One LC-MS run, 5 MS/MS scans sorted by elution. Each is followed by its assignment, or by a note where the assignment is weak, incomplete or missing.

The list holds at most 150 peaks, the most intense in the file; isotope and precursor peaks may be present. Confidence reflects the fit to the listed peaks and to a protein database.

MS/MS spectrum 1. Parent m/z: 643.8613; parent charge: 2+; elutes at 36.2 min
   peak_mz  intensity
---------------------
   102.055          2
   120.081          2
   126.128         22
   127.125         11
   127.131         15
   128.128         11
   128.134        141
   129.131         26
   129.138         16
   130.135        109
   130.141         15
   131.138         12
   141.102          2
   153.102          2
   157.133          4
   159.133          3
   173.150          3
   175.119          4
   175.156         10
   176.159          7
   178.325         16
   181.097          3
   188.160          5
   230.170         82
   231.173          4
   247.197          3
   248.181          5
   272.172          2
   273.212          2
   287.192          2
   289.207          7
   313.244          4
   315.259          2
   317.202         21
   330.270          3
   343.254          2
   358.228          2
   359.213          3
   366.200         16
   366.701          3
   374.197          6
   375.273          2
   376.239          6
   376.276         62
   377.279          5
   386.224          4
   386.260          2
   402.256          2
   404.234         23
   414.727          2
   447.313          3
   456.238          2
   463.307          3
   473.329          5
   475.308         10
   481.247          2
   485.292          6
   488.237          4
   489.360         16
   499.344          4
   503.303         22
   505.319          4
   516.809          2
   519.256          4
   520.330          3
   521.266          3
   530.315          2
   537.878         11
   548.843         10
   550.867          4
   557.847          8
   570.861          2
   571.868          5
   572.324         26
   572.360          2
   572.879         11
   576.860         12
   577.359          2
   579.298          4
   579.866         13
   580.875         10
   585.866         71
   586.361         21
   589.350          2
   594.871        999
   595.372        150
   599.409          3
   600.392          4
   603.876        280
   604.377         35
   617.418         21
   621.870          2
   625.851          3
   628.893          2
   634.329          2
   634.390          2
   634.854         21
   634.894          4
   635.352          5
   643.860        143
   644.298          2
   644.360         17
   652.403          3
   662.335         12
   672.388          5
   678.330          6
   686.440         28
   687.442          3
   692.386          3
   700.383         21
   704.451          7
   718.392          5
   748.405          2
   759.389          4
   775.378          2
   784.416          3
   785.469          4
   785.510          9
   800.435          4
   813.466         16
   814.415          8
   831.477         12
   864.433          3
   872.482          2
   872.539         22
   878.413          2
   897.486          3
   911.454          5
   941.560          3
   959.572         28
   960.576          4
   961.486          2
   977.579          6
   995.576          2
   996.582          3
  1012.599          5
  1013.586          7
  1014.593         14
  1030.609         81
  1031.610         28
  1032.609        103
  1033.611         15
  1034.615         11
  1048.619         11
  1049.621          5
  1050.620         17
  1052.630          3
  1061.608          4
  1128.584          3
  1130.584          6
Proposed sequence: [TMT6plex]-SSVS[Phospho]QIK[TMT6plex]
Conf.: fairly confident, 95%
Peak labels: 126.13 is reporter ion | 127.13 is reporter ion | 127.13 is reporter ion | 128.13 is reporter ion | 128.13 is reporter ion | 129.13 is reporter ion | 129.14 is reporter ion | 130.14 is reporter ion | 130.14 is reporter ion | 131.14 is reporter ion | 230.17 is intact tag | 231.17 is intact tag 13C | 289.21 is a1 | 317.20 is b1 | 376.24 is a2 | 376.28 is y1 | 377.28 is y1 13C | 386.22 is b2-H2O | 404.23 is b2 | 475.31 is a3 | 485.29 is b3-H2O | 489.36 is y2 | 503.30 is b3 | 572.32 is b4-H3PO4 | 594.87 is parent-H3PO4^2 | 595.37 is parent-H3PO4^2 13C | 599.41 is y3-H2O | 600.39 is y3-NH3 | 617.42 is y3 | 634.85 is parent-H2O^2 | 635.35 is parent-H2O^2 13C | 643.86 is parent^2 | 644.36 is parent^2 13C | 686.44 is y4-H3PO4 | 687.44 is y4-H3PO4 13C | 700.38 is b5-H3PO4 | 784.42 is y4 | 785.51 is y5-H3PO4 | 813.47 is b6-H3PO4 | 872.54 is y6-H3PO4

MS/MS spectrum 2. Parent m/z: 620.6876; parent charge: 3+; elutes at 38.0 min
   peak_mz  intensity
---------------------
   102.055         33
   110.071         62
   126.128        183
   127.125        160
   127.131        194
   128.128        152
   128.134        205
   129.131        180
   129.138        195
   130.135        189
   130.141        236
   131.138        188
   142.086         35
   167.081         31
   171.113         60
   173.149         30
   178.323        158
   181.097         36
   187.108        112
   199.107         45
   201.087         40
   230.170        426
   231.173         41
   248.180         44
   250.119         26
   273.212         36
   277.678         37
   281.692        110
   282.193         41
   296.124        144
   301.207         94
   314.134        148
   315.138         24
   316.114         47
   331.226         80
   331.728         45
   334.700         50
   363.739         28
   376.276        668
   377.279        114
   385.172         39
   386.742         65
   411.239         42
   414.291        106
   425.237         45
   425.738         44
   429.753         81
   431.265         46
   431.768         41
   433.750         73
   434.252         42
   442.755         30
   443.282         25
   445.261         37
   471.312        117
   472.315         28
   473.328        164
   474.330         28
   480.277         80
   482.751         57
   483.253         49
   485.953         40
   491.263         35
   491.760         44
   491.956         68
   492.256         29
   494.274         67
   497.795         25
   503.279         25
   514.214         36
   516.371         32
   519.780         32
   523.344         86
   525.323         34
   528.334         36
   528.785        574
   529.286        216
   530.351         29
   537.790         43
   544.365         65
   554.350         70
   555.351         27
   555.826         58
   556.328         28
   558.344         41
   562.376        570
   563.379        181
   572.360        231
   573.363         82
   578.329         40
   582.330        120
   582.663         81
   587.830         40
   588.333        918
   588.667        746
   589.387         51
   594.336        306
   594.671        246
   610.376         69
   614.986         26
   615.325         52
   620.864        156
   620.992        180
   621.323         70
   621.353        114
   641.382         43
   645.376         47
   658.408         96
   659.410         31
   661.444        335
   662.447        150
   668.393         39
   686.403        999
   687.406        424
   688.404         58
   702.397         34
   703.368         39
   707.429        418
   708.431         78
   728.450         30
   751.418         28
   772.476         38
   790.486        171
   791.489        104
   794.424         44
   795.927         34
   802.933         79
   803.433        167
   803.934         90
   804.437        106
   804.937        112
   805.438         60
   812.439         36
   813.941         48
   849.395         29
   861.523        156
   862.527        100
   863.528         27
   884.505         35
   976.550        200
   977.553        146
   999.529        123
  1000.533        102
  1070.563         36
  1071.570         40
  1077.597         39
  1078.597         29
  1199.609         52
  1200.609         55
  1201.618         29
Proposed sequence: no reliable match

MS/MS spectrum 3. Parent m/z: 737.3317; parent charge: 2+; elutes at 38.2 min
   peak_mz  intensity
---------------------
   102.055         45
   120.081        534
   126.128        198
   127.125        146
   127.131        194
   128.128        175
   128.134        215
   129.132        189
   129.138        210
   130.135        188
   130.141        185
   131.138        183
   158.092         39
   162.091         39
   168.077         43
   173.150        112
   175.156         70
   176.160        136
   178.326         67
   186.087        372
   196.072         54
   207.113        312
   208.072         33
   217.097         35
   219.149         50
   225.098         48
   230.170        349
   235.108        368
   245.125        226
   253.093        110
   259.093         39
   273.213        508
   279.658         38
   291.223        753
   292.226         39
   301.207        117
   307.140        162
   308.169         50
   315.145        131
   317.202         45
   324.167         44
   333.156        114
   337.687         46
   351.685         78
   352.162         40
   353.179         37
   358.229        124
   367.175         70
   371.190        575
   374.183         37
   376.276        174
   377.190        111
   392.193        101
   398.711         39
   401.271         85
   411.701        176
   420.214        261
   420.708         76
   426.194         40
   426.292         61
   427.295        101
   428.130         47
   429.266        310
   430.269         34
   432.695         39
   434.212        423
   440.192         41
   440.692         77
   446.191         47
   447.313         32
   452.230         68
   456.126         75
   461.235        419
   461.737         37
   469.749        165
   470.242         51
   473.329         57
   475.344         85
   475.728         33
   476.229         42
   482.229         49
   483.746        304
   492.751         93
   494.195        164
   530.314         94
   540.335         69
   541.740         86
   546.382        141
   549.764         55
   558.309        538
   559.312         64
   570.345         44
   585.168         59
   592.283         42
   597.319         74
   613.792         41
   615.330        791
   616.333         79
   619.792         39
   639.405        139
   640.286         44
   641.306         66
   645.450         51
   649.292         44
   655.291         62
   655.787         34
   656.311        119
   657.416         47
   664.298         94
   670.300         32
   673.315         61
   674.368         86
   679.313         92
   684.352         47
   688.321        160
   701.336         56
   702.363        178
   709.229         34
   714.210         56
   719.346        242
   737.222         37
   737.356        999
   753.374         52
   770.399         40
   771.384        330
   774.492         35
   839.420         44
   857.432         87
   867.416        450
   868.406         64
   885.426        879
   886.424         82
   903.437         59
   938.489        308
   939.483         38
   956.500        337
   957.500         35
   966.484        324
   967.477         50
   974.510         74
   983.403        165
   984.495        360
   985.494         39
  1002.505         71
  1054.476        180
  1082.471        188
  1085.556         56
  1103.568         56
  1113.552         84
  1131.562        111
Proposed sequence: no reliable match

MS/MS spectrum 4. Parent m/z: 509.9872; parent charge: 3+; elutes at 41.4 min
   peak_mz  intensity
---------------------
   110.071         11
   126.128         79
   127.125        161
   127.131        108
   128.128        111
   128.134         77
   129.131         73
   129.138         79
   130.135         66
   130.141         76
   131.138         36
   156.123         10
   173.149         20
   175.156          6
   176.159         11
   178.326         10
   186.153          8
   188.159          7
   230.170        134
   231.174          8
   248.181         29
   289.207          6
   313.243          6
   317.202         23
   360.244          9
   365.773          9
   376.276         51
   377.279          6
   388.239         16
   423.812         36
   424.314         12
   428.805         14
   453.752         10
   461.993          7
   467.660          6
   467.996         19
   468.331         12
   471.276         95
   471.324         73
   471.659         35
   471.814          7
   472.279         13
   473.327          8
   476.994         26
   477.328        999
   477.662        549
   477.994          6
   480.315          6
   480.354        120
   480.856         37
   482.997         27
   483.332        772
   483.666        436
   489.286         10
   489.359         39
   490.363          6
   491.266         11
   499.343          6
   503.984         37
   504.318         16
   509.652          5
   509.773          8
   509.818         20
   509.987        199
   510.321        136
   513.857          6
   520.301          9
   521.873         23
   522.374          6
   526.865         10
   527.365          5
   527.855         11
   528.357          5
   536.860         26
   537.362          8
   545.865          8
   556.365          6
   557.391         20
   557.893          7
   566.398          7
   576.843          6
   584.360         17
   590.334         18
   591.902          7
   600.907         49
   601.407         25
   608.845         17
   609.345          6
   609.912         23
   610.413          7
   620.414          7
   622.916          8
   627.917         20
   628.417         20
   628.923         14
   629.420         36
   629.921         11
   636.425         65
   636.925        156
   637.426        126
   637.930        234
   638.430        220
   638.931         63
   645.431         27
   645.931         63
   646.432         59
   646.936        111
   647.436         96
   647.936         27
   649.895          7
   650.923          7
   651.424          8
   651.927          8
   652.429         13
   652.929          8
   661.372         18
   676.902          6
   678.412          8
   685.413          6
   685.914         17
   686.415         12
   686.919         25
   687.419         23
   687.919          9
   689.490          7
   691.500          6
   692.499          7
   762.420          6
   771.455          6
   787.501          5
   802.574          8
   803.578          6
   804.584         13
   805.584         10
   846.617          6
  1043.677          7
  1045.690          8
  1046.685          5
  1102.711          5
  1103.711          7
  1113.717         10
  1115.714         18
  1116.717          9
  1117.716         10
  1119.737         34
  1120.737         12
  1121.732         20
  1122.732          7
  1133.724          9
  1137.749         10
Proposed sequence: [TMT6plex]-SAT[Phospho]IK[TMT6plex]LK[TMT6plex]
Conf.: leaning, 75%
Peak labels: 126.13 is reporter ion | 127.13 is reporter ion | 127.13 is reporter ion | 128.13 is reporter ion | 128.13 is reporter ion | 129.13 is reporter ion | 129.14 is reporter ion | 130.14 is reporter ion | 130.14 is reporter ion | 131.14 is reporter ion | 230.17 is intact tag | 231.17 is intact tag 13C | 289.21 is a1 | 317.20 is b1 | 360.24 is a2 | 376.28 is y1 | 377.28 is y1 13C | 388.24 is b2 | 423.81 is y3^2 | 424.31 is y3^2 13C | 471.28 is b3-H3PO4 | 477.33 is parent-H3PO4^3 | 477.66 is parent-H3PO4^3 13C | 477.99 is parent-H3PO4^3 13C2 | 480.35 is y4^2 | 480.86 is y4^2 13C | 489.36 is y2 | 490.36 is y2 13C | 503.98 is parent-H2O^3 | 504.32 is parent-H2O^3 13C | 509.99 is parent^3 | 510.32 is parent^3 13C | 520.30 is b5^2 | 521.87 is y5-H3PO4^2 | 522.37 is y5-H3PO4^2 13C | 527.86 is b6-H3PO4^2 | 528.36 is b6-H3PO4^2 13C | 557.39 is y6-H3PO4^2 | 557.89 is y6-H3PO4^2 13C | 576.84 is b6^2 | 584.36 is b4-H3PO4 | 846.62 is y3

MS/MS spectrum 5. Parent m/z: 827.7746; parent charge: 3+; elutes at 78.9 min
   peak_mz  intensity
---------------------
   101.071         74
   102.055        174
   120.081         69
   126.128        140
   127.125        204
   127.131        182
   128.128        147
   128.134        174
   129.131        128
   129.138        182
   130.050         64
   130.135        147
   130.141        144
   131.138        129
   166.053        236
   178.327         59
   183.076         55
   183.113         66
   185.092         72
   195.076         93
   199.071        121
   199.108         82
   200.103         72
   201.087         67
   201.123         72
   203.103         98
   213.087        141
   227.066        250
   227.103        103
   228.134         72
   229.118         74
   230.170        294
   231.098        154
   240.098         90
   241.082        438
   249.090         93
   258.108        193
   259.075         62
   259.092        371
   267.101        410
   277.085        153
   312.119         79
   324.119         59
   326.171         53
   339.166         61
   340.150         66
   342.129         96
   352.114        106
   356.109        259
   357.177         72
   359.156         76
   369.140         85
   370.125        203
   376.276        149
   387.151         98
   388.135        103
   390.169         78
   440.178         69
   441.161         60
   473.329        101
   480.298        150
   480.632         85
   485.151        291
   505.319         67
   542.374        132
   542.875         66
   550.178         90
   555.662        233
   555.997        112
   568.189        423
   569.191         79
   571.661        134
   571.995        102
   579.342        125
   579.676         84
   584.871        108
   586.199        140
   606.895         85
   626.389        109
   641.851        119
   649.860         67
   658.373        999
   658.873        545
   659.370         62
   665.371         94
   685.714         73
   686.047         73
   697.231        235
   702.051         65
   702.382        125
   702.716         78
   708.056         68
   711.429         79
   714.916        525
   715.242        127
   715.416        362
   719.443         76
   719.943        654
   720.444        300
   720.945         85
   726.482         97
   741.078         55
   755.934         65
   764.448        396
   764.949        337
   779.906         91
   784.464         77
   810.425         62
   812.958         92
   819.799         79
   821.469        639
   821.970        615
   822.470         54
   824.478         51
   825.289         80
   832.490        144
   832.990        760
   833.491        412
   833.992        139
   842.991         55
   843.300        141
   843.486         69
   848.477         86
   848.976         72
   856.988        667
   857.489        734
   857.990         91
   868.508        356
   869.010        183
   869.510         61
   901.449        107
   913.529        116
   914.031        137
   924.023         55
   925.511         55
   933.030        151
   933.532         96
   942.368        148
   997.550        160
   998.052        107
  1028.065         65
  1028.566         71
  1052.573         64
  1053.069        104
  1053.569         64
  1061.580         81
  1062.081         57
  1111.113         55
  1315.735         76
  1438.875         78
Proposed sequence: [TMT6plex]-ALK[TMT6plex]NNSNDIVNAIM[Oxidation]ELTM[Oxidation]
Conf.: fairly confident, 90%
Peak labels: 102.06 is Imm-E | 126.13 is reporter ion | 127.13 is reporter ion | 127.13 is reporter ion | 128.13 is reporter ion | 128.13 is reporter ion | 129.13 is reporter ion | 129.14 is reporter ion | 130.14 is reporter ion | 130.14 is reporter ion | 131.14 is reporter ion | 166.05 is y1 | 203.10 is y2-CH4SO | 230.17 is intact tag | 249.09 is y2-H2O | 267.10 is y2 | 390.17 is int(IM[Oxidation]E) | 649.86 is b8-NH3^2 | 658.37 is b8^2 | 658.87 is b8^2 13C | 659.37 is b8^2 13C2 | 714.92 is b9^2 | 715.42 is b9^2 13C | 755.93 is b10-NH3^2 | 764.45 is b10^2 | 764.95 is b10^2 13C | 812.96 is b11-NH3^2 | 821.47 is b11^2 | 821.97 is b11^2 13C | 822.47 is b11^2 13C2 | 848.48 is b12-NH3^2 | 848.98 is b12-NH3^2 13C | 856.99 is b12^2 | 857.49 is b12^2 13C | 857.99 is b12^2 13C2 | 913.53 is b13^2 | 914.03 is b13^2 13C | 1315.74 is b8

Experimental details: Material from Mus musculus was analysed. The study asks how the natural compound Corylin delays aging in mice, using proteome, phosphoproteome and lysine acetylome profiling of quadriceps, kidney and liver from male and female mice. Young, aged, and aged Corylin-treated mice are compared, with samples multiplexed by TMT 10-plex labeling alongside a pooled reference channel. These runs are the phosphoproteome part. Digest: trypsin. Tandem mass spectra were obtained on Orbitrap Fusion Lumos.